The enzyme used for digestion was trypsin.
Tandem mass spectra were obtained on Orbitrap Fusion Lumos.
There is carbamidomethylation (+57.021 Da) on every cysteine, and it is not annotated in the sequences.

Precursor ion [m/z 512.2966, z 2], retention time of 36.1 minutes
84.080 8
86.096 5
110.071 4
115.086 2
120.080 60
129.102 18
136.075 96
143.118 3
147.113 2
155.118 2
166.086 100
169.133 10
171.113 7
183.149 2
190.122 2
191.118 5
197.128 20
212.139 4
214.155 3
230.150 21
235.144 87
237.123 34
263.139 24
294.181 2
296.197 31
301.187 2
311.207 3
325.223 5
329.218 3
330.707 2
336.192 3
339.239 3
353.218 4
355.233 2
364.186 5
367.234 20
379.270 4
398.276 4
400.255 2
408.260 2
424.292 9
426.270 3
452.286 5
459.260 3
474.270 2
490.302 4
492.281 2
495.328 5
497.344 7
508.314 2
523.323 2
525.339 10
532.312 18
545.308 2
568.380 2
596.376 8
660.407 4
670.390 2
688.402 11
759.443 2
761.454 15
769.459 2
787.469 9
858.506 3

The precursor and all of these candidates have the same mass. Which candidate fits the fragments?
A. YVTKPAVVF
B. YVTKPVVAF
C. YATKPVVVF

B; YVTKPVVAF. Counting the matched b and y ions gives 10 for A, 13 for B and 3 for C.

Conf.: secure, 99%
Identified fragments:
imm. K-NH3: 84.080
imm. F: 120.080
imm. Y: 136.075
VA-CO internal: 143.118
y1: 166.086
PV-CO internal: 169.133
VA internal: 171.113
PV internal: 197.128
TK-H2O internal: 212.139
TK internal: 230.150
a2: 235.144
y2: 237.123
b2: 263.139
PVV internal: 296.197
VTK-H2O internal: 311.207
KPV internal: 325.223
VTK internal: 329.218
y6²⁺: 330.707
y3: 336.192
b3: 364.186
PVVA internal: 367.234
KPVV internal: 424.292
VTKP internal: 426.270
b4-H2O: 474.270
b4: 492.281
y5: 532.312
y6: 660.407
b6-H2O: 670.390
b6: 688.402
y7: 761.454
b7-H2O: 769.459
b7: 787.469
b8: 858.506